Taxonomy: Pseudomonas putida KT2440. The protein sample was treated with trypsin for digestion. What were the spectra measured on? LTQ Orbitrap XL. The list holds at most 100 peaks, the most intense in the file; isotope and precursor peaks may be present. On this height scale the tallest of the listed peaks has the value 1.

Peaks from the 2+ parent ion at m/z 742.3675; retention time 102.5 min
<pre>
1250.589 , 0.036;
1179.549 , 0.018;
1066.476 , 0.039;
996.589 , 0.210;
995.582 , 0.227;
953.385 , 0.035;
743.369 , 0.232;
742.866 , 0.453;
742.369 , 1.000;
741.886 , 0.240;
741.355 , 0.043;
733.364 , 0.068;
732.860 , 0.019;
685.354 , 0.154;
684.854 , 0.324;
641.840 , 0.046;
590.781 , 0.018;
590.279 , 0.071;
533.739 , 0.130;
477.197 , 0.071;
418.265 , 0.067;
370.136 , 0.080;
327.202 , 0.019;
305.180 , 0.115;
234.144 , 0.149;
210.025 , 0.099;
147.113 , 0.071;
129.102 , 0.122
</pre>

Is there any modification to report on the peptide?
No modification to report.

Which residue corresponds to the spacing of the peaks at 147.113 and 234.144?
The gap is 87.031, which matches serine (S), residue mass 87.032.

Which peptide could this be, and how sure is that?
  DHGDRDAWILASK (0.98)

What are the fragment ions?
y1-H2O 129.102, y1 147.113, y2 234.144, y3 305.180, y4 418.265, b8++ 477.197, b9++ 533.739, b10++ 590.279, b10++ isotope 590.781, y12++ 684.854, y12++ isotope 685.354, precursor-H2O++ 733.364, precursor++ 742.369, precursor++ isotope 742.866, precursor++ 2nd isotope 743.369, b8 953.385, b9 1066.476, b10 1179.549, b11 1250.589

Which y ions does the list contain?
y1, y2, y3, y4 and y12.